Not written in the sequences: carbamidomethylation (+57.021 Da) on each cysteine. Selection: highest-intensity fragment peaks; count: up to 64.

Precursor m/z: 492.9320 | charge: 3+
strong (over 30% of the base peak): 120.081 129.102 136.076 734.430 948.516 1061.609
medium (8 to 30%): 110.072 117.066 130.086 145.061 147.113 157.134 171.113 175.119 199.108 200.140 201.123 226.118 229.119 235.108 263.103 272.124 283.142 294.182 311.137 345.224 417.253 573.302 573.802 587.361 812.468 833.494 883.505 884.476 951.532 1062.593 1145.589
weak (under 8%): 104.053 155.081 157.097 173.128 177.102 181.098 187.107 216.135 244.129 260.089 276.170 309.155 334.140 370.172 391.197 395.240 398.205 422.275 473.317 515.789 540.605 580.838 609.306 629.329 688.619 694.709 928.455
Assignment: SGDGVLDVFNKIGR, probability 0.99
Chemical formula: C64H105N19O21
Calculated monoisotopic mass: 1475.7732 Da
Mass error: +0.6 ppm
Bonds covered: 11 of 13
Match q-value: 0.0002
Organism: Candida albicans
Peaks accounted for:
117.07,a2
120.08,Imm-F
145.06,b2
175.12,y1
260.09,b3
272.12,DGV internal
294.18,y5^2
345.22,y3
417.25,y7^2
473.32,y4
580.84,y10^2
587.36,y5
734.43,y6
833.49,y7
948.52,y8
1061.61,y9

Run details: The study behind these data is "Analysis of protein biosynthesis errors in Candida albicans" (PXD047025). Sampled organism(s): Candida albicans. Experimental condition: strain: T0; genotype: wild type; material: cells; medium: YPD; time: exponential phase (OD 1.0-1.5). Proteins were cut into peptides with trypsin. Data acquired on Q Exactive.